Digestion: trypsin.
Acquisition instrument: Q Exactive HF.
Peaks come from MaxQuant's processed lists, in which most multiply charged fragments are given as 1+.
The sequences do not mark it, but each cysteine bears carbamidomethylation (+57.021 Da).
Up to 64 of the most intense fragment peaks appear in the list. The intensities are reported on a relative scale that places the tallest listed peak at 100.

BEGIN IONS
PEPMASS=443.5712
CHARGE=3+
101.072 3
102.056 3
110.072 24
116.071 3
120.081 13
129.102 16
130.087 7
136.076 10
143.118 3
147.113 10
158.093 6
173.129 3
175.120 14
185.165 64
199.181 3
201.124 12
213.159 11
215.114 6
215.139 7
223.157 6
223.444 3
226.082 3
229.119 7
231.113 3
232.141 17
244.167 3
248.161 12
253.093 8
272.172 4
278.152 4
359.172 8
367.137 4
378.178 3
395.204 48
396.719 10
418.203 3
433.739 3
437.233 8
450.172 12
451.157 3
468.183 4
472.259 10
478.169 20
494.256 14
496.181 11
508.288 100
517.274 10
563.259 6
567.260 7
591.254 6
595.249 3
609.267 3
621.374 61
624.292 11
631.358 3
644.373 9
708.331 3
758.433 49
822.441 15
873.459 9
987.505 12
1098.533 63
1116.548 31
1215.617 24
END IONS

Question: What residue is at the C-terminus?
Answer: R, arginine.

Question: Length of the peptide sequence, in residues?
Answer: The peptide has 11 residues.

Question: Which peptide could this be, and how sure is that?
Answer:
1. LVENDHILYGR [0.99]

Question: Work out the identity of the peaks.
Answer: 175.12 y1 | 232.14 y2 | 395.20 y3 | 508.29 y4 | 621.37 y5 | 758.43 y6 | 873.46 y7 | 437.23 y7(2+) | 987.51 y8 | 494.26 y8(2+) | 1116.55 y9 | 1215.62 y10 | 213.16 b2 | 708.33 b6 | 158.09 y1-NH3 | 215.11 y2-NH3 | 378.18 y3-NH3 | 1098.53 y9-H2O | 185.17 a2 | 201.12 internal-VE-CO | 229.12 internal-VE | 253.09 internal-DH | 367.14 internal-NDH | 496.18 internal-ENDH | 102.06 immonium E | 110.07 immonium H | 136.08 immonium Y

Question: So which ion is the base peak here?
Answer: The annotation at m/z 508.288 is y4, which stands for the last 4 residues (LYGR), charge 1+.

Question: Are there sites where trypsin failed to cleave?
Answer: None.

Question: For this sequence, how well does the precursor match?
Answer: The calculated m/z comes out at 443.5701, for an error of +2.5 ppm.